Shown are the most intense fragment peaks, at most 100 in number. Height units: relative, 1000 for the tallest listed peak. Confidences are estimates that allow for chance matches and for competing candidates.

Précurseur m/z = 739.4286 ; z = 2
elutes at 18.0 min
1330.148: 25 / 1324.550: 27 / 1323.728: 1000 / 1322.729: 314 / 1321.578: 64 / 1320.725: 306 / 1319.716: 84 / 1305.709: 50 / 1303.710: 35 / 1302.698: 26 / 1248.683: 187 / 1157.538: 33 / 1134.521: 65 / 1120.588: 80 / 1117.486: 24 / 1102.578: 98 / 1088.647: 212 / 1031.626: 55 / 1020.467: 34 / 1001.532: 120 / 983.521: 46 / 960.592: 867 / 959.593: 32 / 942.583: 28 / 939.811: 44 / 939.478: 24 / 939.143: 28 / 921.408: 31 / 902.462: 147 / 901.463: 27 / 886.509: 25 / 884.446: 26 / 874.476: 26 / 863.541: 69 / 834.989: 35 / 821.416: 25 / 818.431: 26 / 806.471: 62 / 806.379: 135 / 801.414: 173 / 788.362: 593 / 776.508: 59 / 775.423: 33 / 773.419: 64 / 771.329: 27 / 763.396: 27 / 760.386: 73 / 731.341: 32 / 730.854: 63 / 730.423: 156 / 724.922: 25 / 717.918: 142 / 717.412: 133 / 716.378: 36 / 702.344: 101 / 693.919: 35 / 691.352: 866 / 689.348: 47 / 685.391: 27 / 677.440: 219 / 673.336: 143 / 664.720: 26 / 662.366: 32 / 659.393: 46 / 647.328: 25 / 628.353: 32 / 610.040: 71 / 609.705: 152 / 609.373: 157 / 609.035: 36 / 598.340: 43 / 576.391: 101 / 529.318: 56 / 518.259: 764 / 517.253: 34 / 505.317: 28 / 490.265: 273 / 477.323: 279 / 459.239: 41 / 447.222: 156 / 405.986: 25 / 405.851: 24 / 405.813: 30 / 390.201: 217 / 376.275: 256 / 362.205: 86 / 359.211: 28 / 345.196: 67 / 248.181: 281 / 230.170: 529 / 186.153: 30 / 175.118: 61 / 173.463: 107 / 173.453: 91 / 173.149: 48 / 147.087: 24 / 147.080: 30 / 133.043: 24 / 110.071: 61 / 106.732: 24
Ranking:
1. [+229.1629]-C[+57.0215]GAPSVTVTK[+229.1629], 99%
Elemental formula: C58[13C]8H114N14[15N]2O19S
Calculated monoisotopic mass: 1476.8376 Da
Backbone bonds with an ion: 9 of 9
Species: Homo sapiens
Neutral mass: 1476.843 Da
Cleavage: one end was not made by the enzyme
Stretches of unproven order: none
Assignments:
133.04  Imm-C(cam)
230.17  tag ion
362.21  a1
376.28  y1
390.20  b1
447.22  b2
477.32  y2
490.27  a3
518.26  b3
576.39  y3
677.44  y4
702.34  b5
730.42  prec-H2O²⁺
773.42  a6
776.51  y5
801.41  b6
863.54  y6
884.45  b7-H2O
902.46  b7
942.58  y7-H2O
960.59  y7
983.52  b8-H2O
1001.53  b8
1031.63  y8
1088.65  y9
1102.58  b9

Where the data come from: Organism(s): Homo sapiens. Conditions of this sample: material: sperm from semen; clinical group: normal. Digest: trypsin. The measurements used Orbitrap Fusion as the mass spectrometer and HCD for fragmentation.